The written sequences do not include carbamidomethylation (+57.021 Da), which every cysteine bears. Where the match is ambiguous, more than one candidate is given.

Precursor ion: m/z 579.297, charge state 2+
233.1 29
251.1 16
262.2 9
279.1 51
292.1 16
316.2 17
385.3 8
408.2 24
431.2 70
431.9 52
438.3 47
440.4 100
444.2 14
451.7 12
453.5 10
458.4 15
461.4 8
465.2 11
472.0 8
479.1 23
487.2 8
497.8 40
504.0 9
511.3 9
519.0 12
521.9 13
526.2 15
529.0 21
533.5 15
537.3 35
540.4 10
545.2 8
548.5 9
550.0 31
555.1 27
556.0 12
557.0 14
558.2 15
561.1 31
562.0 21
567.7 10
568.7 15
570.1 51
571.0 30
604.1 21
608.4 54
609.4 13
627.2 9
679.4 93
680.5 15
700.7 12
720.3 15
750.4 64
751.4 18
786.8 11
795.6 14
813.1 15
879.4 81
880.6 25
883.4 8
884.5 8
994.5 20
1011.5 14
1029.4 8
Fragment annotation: 438.3 [y3], 537.3 [y4], 608.4 [y5], 679.4 [y6], 750.4 [y7], 879.4 [y8], 440.4 [y8++], 994.5 [y9], 497.8 [y9++], 279.1 [b2], 408.2 [b3], 479.1 [b4], 720.3 [b7], 883.4 [b8], 1011.5 [b9], 251.1 [a2], 570.1 [precursor-H2O++], 609.4 [y5 13C], 680.5 [y6 13C], 751.4 [y7 13C], 880.6 [y8 13C]
Best hit: YDEAAAVYKK (prob. 0.99)
Modified residues: none
Formula: C53H80N12O17
Monoisotopic mass: 1156.5764 Da
Explained intensity: 53%
Cleavages seen: 9 of 9
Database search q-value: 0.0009
Protein: Stress-induced protein sti1, putative (Tb05.26K5.210, Q57ZX0)
Species: Trypanosoma brucei
Observed mass: 1156.579 Da

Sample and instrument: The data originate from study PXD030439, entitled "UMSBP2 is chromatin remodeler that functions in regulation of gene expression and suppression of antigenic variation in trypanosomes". The specimen is from Trypanosoma brucei. The sample: material: cell lysate; treatment: affinity pull-down with TbUMSBP2 bait; extract: high-salt eluate, SDS-PAGE gel band, tryptic digest. Protein digestion was performed with trypsin. For these measurements the instrument was LTQ Orbitrap and fragmentation was done by CID. MS2 resolution: low (0.5 m/z tolerance).